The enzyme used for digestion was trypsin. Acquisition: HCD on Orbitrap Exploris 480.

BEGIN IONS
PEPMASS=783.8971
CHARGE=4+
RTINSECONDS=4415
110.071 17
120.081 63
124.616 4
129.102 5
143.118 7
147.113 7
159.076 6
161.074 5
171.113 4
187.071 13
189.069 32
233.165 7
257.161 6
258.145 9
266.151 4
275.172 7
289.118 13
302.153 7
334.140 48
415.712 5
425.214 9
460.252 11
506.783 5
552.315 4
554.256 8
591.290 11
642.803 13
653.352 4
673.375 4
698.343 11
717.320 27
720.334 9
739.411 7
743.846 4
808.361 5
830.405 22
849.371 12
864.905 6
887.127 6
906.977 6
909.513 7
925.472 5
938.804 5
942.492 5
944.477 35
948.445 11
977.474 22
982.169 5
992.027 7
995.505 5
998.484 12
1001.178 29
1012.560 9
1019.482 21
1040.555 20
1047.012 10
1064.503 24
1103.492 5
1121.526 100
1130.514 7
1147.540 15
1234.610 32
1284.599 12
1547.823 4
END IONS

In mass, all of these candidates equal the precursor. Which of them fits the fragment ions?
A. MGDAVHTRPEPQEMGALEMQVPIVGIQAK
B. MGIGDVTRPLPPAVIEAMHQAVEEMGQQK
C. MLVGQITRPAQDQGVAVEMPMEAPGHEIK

It is B, MGIGDVTRPLPPAVIEAMHQAVEEMGQQK. Looking at matched b and y ions, we get 5 for A, 27 for B and 2 for C.

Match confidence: 0.99
Assigned peaks: 110.071 is immonium H; 129.102 is y1-H2O+; 143.118 is internal-GI-CO; 147.113 is y1+; 161.074 is a2+; 171.113 is internal-GI; 189.069 is b2+; 257.161 is y2-H2O+; 258.145 is y2-NH3+; 266.151 is internal-PPA; 275.172 is y2+; 302.153 is b3+; 415.712 is b8++; 460.252 is y4+; 591.290 is y5+; 642.803 is y11++; 653.352 is b13++; 698.343 is y19+++; 720.334 is y6+; 743.846 is y13++; 808.361 is y14++; 849.371 is y7+; 864.905 is y15++; 887.127 is y24+++; 925.472 is y25+++; 944.477 is y26+++; 948.445 is y8+; 982.169 is y27+++; 998.484 is y18++; 1001.178 is y28+++; 1012.560 is a10+; 1019.482 is y9+; 1040.555 is b10+; 1047.012 is y19++; 1130.514 is y10-NH3+; 1147.540 is y10+; 1284.599 is y11+
Likely co-fragmented peptide: DAFLGSFLYEYSR (2+), giving 187.071 is b2+; 334.140 is b3+; 425.214 is y3+; 554.256 is y4+; 717.320 is y5+; 830.405 is y6+; 977.474 is y7+; 1064.503 is y8+; 1121.526 is y9+; 1234.610 is y10+